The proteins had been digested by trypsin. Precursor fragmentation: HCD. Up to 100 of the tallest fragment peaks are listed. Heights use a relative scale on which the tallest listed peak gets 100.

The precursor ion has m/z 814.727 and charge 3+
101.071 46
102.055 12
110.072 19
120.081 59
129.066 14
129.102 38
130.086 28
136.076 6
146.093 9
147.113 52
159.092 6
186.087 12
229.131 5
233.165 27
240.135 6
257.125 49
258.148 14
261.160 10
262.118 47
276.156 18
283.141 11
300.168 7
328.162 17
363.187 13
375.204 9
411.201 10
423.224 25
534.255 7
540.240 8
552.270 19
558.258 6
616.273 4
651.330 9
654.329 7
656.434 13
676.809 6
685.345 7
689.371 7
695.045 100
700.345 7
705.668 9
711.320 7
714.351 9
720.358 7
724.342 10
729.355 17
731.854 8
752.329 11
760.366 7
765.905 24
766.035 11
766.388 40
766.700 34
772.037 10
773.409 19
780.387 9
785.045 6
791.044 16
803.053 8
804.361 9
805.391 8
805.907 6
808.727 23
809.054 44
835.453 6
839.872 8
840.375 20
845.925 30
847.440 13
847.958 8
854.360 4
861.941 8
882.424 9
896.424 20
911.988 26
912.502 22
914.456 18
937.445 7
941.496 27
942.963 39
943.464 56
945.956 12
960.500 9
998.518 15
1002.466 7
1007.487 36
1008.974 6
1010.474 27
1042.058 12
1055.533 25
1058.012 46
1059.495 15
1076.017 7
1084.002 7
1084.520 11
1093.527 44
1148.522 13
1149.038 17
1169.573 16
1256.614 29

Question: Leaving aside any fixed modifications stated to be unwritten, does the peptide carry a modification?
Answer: Modified: yes (carbamidomethylation on C9).

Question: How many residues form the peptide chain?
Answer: Length: 21 residues.

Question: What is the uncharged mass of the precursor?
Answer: Subtract 1.00728 from the m/z and multiply the result by 3: 2441.159 Da.

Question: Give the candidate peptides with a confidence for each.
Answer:
1. AGQATEGHC[Carbamidomethyl]PRQQWALVEFEK | 99%

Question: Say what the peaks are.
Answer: y1 at 147.113; y2 at 276.156; y3 at 423.224; y4 at 552.270; y5 at 651.330; y7 at 835.453; y12^2 at 765.905; y13^2 at 845.925; y14^2 at 914.456; y15^2 at 942.963; y16^2 at 1007.487; y17^2 at 1058.012; y18^2 at 1093.527; y18^3 at 729.355; y19^3 at 772.037; y20^3 at 791.044; b2 at 129.066; b3 at 257.125; b4 at 328.162; b6 at 558.258; b8 at 752.329; b13^2 at 711.320; b14^2 at 804.361; b15^2 at 839.872; b16^2 at 896.424; b17^2 at 945.956; b18^2 at 1010.474; b19^2 at 1084.002; b20^2 at 1148.522; y1-18 at 129.102; y1-17 at 130.086; y2-18 at 258.148; y4-18 at 534.255; y18-18^2 at 1084.520; y19-17^2 at 1149.038; b5-18 at 411.201; b6-18 at 540.240; b17-17^2 at 937.445; a2 at 101.071; a3 at 229.131; a4 at 300.168; a8 at 724.342; prec-18^3 at 808.727; prec-17^3 at 809.054; int GQ at 186.087; imm E at 102.055; imm H at 110.072; imm F at 120.081; imm W at 159.092; y15^2 isotope at 943.464